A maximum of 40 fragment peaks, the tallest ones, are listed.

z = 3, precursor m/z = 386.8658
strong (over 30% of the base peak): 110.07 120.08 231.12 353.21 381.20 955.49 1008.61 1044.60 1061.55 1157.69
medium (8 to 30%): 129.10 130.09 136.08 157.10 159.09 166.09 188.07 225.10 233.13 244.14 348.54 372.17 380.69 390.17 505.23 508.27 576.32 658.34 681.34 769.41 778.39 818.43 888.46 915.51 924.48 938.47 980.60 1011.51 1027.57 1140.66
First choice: RSHPYKHSF
Confidence: 99%
Not ruled out: none
Mods: none; Molecular formula: C53H75N17O13; Precursor error: +2.2 ppm; Share of listed intensity explained: 45%; Bonds covered: 5 of 8; Observed mass: 1157.576 Da; Order not shown by the fragments: R1-S2, Y5-K6, H7-S8
Fragment ions: 353.21 a3, 110.07 immonium H, 381.20 b3, 120.08 immonium F, 778.39 y6, 769.41 b6, 390.17 y3, 225.10 int. SH, 888.46 b7-H2O, 166.09 y1, 244.14 b2, 372.17 y3-H2O, 136.08 immonium Y, 681.34 y5, 380.69 y6-H2O++

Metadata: Organism: Homo sapiens. Conditions of this sample: material: primary tumor tissue (colon); clinical group: colorectal adenocarcinoma; extract: HLA class I peptides (W6/32 immunoprecipitation). The peptides under study were measured in the absence of a protease digestion step. Acquisition was done on Orbitrap Ascend.